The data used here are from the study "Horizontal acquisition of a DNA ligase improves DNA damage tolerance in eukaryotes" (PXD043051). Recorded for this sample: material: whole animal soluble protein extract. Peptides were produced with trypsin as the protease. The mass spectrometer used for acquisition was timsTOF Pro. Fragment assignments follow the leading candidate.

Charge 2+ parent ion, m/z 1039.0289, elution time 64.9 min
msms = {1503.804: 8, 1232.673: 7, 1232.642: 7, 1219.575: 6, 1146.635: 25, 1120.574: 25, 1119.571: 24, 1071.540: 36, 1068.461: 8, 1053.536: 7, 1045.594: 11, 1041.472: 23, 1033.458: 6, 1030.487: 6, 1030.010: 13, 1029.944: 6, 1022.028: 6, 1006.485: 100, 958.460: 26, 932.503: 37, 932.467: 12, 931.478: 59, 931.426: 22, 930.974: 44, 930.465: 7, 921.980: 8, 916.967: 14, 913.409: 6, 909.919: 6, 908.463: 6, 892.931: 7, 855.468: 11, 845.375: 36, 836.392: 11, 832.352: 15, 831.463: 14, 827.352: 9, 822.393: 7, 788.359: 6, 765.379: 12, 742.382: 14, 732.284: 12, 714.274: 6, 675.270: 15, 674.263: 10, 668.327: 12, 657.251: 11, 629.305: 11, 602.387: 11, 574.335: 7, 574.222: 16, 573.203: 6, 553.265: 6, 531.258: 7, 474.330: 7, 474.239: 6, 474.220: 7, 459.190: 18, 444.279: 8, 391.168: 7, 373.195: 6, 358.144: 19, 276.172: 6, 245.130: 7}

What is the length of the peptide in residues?
The peptide is 20 residues long.

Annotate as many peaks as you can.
{"y4": 474.330, "y6 +GA": 602.387, "y8 +ND": 831.463, "y9 +T": 932.503, "y10 +I": 1045.594, "y11 +T": 1146.635, "y18(2+)": 916.967, "b2 +MI": 245.130, "b3 +Q": 373.195, "b4 +T": 474.239, "b5 +G": 531.258, "b8 +N[Deamidated]GE": 832.352, "b9 +V": 931.426, "y15-NH3(2+)": 765.379, "y18-NH3(2+)": 908.463, "b9-H2O": 913.409, "precursor-H2O(2+)": 1030.010}

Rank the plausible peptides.
MIQTGN[Deamidated]GEVTITNDGATILK - fairly confident, 95%

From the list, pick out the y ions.
y4, y6, y8, y9, y10, y11 and y18.

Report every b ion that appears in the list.
b2, b3, b4, b5, b8 and b9.

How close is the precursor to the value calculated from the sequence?
Calculated m/z: 1039.0277; error: +1.1 ppm.

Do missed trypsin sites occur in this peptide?
Missed cleavages: none.